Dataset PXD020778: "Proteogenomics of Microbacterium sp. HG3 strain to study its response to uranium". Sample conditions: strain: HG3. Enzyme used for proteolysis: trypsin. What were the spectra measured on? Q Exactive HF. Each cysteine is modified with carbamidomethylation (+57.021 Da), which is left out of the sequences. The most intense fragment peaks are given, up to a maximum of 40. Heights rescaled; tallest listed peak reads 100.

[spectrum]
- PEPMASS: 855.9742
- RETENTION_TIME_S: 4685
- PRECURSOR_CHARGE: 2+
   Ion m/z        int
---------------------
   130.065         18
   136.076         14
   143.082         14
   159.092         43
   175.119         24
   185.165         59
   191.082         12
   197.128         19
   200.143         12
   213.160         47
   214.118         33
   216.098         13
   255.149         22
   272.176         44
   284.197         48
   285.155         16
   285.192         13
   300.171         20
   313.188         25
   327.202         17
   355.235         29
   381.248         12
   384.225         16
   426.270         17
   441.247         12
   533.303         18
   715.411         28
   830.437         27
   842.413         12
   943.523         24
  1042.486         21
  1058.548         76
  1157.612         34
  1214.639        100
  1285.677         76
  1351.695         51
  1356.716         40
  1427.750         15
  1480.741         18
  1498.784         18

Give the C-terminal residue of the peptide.
Arginine, written R.

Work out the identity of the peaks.
175.119: y_1 +R; 715.411: y_6; 830.437: y_7 +D; 943.523: y_8 +I; 1058.548: y_9 +D; 1157.612: y_10 +V; 1214.639: y_11 +G; 1285.677: y_12 +A; 1356.716: y_13 +A; 1427.750: y_14 +A; 1498.784: y_15 +A; 213.160: b_2 +VI; 284.197: b_3 +A; 355.235: b_4 +A; 426.270: b_5 +A; 185.165: a_2; 143.082: AA internal; 214.118: AAA internal; 285.155: AAAA internal; 313.188: LQA internal; 327.202: IAAA internal

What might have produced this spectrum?
- VIAAAAGVDIDVLQAER (prob. 0.99)
Probable second peptide in the scan: WLETAGVNTLEPVIAEGHDGTISR, 3+, precursor 855.77. Ions: 300.171: b_2; 533.303: y_5; 842.413: y_8; 1042.486: y_10; 1351.695: y_13; 1480.741: y_14